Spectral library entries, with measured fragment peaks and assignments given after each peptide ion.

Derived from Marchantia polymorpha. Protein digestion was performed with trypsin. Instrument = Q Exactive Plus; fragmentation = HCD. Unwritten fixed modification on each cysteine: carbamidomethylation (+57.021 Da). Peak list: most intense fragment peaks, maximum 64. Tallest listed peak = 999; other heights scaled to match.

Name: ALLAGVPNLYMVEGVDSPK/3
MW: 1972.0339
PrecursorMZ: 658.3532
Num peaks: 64
102.055 62 immonium E
104.053 236 immonium M
120.080 74
129.102 161 y1-H2O
136.075 999 immonium Y
147.112 91 y1
157.097 67 y3-H2O²⁺
157.133 627 a2
159.091 58
185.127 727 b2
185.163 45
201.122 68 internal-VE-CO
203.120 107 internal-MV-CO
212.102 365 internal-PN
215.139 51
226.154 60 y2-H2O
228.133 72 internal-NL
229.117 60 internal-VE
231.115 70 internal-MV
242.148 146 internal-LAG
244.164 297 y2
267.115 71 internal-YM-CO
295.110 56 internal-YM
298.211 308 b3
299.170 48
313.185 74 y3-H2O
313.221 122
325.185 359 internal-PNL
331.196 289 y3
341.217 85 internal-LAGV
369.248 54 b4
412.254 150
426.267 83 b5
443.226 77
446.222 118 y4
460.252 88
488.249 140 internal-PNLY
497.343 140 a6
525.337 320 b6
545.292 58 y5
552.312 59
602.312 620 y6
619.287 72 internal-PNLYM
643.413 55
665.393 78
672.329 80
713.343 128 y7-H2O
718.353 46 internal-PNLYMV
724.853 291 y13²⁺
731.353 629 y7
736.430 114 b8
772.447 99
785.445 58
828.456 49
830.420 686 y8
849.516 186 b9
928.539 58
961.460 675 y9
1012.569 73 b10
1124.523 367 y10
1237.598 87 y11
1351.641 50 y12
1448.702 137 y13
1449.687 81
ID confidence: 0.99

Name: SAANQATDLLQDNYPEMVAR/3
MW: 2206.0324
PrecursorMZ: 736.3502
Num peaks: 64
101.071 137 immonium Q
120.081 842
129.102 62
130.086 49
131.081 72 a2
133.043 43
136.076 258 immonium Y
147.113 120
159.076 139 b2
165.102 609
175.119 77 y1
186.087 46
191.118 64
227.102 55
230.078 45
230.112 45 b3
242.149 59
243.109 44
244.092 58
246.156 96 y2
249.123 94
260.196 86
276.065 179
277.118 65
280.111 156
291.079 137
294.181 58
308.106 415
332.123 116
344.156 50 b4
345.223 62 y3
351.683 250 y6²⁺
357.213 46
358.138 60 internal-QDN
374.239 297
423.133 422
433.214 47 y7²⁺
472.213 50 b5
473.308 124
476.264 134 y4
542.207 72
586.392 102
588.806 49
605.307 103 y5
662.813 77
701.420 70
702.358 999 y6
759.323 107 b8
815.461 152
854.400 49 b9-H2O
855.387 90 b9-NH3
865.421 130 y7
872.410 111 b9
902.493 408
910.465 50
979.464 111 y8
1049.563 253
1066.562 67
1077.458 66 y9-NH3
1094.491 213 y9
1164.587 664
1205.531 85 y10-NH3
1222.552 108 y10
1324.625 83
ID confidence: 0.99